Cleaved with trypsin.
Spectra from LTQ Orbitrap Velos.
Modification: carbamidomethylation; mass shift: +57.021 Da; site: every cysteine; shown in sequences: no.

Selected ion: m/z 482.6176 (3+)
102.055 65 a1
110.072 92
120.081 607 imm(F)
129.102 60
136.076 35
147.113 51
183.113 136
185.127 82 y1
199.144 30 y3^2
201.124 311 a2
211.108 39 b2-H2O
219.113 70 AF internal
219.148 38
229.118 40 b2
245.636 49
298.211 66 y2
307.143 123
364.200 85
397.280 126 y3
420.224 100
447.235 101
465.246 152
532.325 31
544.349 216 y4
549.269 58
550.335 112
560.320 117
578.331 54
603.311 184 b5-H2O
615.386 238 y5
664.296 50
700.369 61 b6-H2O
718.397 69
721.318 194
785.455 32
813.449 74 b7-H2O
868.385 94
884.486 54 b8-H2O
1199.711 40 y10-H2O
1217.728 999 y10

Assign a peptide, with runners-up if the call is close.
1. EVPR[Label:13C(6)15N(4)]EPLAFVIR[Label:13C(6)15N(4)] 99%

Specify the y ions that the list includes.
y1, y2, y3, y4, y5 and y10.

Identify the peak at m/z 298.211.
Assignment for m/z 298.211: y2, i.e. the last 2 residues (IR), charge 1+.